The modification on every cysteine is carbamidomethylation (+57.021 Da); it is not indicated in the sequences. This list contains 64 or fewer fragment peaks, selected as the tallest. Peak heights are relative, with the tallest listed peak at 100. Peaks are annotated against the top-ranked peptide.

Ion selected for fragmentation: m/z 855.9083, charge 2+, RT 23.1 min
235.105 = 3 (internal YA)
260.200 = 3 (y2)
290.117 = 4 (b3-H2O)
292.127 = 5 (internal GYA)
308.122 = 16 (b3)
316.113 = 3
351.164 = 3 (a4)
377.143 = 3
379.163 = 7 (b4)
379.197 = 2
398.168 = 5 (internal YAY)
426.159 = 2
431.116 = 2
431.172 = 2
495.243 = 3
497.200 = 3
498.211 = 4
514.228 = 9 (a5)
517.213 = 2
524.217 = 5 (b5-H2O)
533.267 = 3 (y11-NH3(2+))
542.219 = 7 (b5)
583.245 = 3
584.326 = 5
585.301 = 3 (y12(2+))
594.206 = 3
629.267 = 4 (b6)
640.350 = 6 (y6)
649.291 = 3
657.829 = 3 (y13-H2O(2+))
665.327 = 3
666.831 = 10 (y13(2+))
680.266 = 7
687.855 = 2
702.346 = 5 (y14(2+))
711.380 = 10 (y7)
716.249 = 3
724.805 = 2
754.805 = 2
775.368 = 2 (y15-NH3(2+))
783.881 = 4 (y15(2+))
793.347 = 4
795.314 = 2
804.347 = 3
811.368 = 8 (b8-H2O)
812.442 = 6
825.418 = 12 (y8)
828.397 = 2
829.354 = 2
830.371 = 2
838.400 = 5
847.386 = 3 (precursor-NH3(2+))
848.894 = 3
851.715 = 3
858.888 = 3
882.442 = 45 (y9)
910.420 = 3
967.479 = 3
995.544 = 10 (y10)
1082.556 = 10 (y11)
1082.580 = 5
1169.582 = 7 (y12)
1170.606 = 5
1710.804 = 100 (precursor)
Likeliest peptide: SGYAYSSIGNAGEGHIK 99%
Mods: none
Chemical formula: C74H111N21O26
Theoretical neutral mass: 1709.8009 Da
Precursor error: +0.7 ppm
Explained intensity: 73%
Backbone bonds with an ion: 11 of 16
Protein match: TonB-dependent receptor (CCNA_01047, A0A0H3C715)
Protein positions: 718-734
Species: Caulobacter vibrioides
Neutral mass: 1709.802 Da

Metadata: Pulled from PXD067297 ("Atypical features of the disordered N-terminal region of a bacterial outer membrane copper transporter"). Sample origin: Caulobacter vibrioides NA1000. Digest: trypsin. Instrument for these spectra: timsTOF Pro.